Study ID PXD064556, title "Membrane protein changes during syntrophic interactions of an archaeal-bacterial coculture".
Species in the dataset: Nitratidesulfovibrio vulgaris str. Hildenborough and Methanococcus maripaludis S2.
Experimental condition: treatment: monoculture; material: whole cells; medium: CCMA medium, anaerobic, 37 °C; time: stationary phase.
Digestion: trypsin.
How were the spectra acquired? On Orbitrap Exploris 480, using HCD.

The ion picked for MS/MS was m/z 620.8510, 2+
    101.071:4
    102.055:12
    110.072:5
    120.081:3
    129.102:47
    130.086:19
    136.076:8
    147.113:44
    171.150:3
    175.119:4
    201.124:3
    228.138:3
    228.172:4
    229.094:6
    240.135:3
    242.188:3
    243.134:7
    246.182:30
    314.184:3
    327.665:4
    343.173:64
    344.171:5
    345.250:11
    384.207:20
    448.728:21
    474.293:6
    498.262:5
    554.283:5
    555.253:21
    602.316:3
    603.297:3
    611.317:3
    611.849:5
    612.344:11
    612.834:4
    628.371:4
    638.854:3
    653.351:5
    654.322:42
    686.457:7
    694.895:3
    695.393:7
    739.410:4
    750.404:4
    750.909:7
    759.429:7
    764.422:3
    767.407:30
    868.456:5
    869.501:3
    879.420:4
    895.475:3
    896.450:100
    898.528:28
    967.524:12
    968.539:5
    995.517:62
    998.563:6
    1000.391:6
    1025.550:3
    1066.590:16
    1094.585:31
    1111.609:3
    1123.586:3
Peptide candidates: {"RADPDVIEVVK": 0.99}
Monoisotopic mass: 1239.6823 Da
Error: +4.1 ppm
Explained intensity: 81%
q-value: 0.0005
Organism: Methanococcus maripaludis
Neutral mass: 1239.687 Da
Termini: one end was not made by the enzyme
What each peak is: E immonium 102.06; y1-H2O 129.10; y1-NH3 130.09; y1 147.11; y2-H2O 228.17; int(IE) 243.13; y2 246.18; b6 2+ 327.67; b3 343.17; y3 345.25; b7 2+ 384.21; b8 2+ 448.73; y4 474.29; b9 2+ 498.26; int(PDVIE) 554.28; b5 555.25; p-H2O 2+ 611.85; int(PDVIEV) 653.35; b6 654.32; a7 739.41; b7 767.41; a8 868.46; b8-NH3 879.42; b8 896.45; y8 898.53; a9 967.52; b9 995.52; y10-H2O 1066.59; b10 1094.59